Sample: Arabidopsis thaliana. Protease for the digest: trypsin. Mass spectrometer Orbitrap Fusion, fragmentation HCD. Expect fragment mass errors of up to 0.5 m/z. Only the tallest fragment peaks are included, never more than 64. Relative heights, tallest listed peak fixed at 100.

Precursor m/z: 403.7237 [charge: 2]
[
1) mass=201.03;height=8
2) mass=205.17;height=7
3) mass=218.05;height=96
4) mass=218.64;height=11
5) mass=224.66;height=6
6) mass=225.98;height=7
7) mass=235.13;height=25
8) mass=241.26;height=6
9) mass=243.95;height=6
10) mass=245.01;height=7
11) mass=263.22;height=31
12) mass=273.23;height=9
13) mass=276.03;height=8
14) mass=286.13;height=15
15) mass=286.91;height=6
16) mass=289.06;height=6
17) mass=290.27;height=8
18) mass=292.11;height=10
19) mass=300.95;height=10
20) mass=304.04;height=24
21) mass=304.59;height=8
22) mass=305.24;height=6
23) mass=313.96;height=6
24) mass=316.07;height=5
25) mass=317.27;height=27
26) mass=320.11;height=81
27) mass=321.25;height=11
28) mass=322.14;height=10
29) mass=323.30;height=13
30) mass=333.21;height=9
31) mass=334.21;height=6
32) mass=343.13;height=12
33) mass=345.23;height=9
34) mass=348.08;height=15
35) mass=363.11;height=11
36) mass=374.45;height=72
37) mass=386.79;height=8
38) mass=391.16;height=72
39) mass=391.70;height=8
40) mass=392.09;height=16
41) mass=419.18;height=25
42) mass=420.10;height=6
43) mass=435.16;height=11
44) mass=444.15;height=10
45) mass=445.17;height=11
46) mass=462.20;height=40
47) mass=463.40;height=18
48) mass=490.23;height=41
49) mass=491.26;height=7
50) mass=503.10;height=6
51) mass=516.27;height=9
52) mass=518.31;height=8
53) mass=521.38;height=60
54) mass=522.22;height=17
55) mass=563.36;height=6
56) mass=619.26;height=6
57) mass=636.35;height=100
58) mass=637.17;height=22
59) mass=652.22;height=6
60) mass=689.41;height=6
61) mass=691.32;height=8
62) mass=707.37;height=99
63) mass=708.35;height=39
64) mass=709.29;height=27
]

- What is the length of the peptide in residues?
  The peptide is 8 residues long.

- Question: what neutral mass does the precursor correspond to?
  Applying (m/z − 1.00728) × 2 yields 805.433 Da.

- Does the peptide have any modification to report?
  Negative.

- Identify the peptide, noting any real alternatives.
  1. VADFGVAK, 99%

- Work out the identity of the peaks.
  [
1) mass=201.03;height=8 y2-NH3
2) mass=205.17;height=7 unknown
3) mass=218.05;height=96 y2
4) mass=218.64;height=11 unknown
5) mass=224.66;height=6 unknown
6) mass=225.98;height=7 unknown
7) mass=235.13;height=25 unknown
8) mass=241.26;height=6 unknown
9) mass=243.95;height=6 unknown
10) mass=245.01;height=7 unknown
11) mass=263.22;height=31 unknown
12) mass=273.23;height=9 unknown
13) mass=276.03;height=8 unknown
14) mass=286.13;height=15 b3
15) mass=286.91;height=6 unknown
16) mass=289.06;height=6 unknown
17) mass=290.27;height=8 unknown
18) mass=292.11;height=10 unknown
19) mass=300.95;height=10 unknown
20) mass=304.04;height=24 unknown
21) mass=304.59;height=8 unknown
22) mass=305.24;height=6 unknown
23) mass=313.96;height=6 unknown
24) mass=316.07;height=5 unknown
25) mass=317.27;height=27 y3
26) mass=320.11;height=81 unknown
27) mass=321.25;height=11 unknown
28) mass=322.14;height=10 unknown
29) mass=323.30;height=13 unknown
30) mass=333.21;height=9 unknown
31) mass=334.21;height=6 unknown
32) mass=343.13;height=12 unknown
33) mass=345.23;height=9 unknown
34) mass=348.08;height=15 unknown
35) mass=363.11;height=11 unknown
36) mass=374.45;height=72 y4
37) mass=386.79;height=8 unknown
38) mass=391.16;height=72 unknown
39) mass=391.70;height=8 unknown
40) mass=392.09;height=16 unknown
41) mass=419.18;height=25 unknown
42) mass=420.10;height=6 unknown
43) mass=435.16;height=11 unknown
44) mass=444.15;height=10 unknown
45) mass=445.17;height=11 unknown
46) mass=462.20;height=40 unknown
47) mass=463.40;height=18 unknown
48) mass=490.23;height=41 b5
49) mass=491.26;height=7 b5 isotope
50) mass=503.10;height=6 unknown
51) mass=516.27;height=9 unknown
52) mass=518.31;height=8 unknown
53) mass=521.38;height=60 y5
54) mass=522.22;height=17 y5 isotope
55) mass=563.36;height=6 unknown
56) mass=619.26;height=6 y6-NH3
57) mass=636.35;height=100 y6
58) mass=637.17;height=22 y6 isotope
59) mass=652.22;height=6 unknown
60) mass=689.41;height=6 y7-H2O
61) mass=691.32;height=8 unknown
62) mass=707.37;height=99 y7
63) mass=708.35;height=39 y7 isotope
64) mass=709.29;height=27 unknown
]